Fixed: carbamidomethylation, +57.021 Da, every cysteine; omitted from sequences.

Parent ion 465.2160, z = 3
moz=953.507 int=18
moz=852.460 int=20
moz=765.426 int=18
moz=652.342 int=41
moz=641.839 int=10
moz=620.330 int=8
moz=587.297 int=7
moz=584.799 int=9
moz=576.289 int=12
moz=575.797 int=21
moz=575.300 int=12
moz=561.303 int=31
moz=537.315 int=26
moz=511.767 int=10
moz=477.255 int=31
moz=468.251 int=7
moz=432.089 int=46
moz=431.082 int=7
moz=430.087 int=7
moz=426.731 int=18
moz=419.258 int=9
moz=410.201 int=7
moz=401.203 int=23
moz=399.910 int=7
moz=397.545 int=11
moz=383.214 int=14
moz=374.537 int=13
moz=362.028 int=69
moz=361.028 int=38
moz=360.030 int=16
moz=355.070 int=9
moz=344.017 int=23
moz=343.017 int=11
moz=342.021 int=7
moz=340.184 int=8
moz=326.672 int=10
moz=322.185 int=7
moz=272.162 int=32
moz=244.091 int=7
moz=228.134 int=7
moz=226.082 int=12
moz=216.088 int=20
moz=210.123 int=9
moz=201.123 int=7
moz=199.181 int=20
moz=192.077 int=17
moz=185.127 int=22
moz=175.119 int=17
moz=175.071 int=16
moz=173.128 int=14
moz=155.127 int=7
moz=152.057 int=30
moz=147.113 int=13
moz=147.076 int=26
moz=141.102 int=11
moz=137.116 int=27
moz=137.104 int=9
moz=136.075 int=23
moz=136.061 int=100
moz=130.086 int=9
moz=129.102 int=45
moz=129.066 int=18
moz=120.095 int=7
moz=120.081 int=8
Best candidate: SSS(ph)VTSIDK(+8)ESR(+10), probability 90%
Precursor mass error: +0.6 ppm | Cleavages seen: 9 of 11 | Protein's organism: Homo sapiens | Order not shown by the fragments: S3-V4
Peak identities:
185.127,y1
272.162,y2
401.203,y3
537.315,y4
652.342,y5
326.672,y5^2
765.426,y6
383.214,y6^2
852.460,y7
426.731,y7^2
953.507,y8
477.255,y8^2
175.071,b2
468.251,y8-H2O^2
561.303,y10-H3PO4^2
244.091,b3-H3PO4
147.076,a2

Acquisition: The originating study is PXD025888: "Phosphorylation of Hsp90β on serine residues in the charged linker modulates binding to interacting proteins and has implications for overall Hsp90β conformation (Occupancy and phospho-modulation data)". The sample comes from Homo sapiens. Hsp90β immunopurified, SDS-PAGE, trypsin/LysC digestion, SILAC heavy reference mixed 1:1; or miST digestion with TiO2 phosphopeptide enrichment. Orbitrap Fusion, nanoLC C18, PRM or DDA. Acquired on Orbitrap Fusion.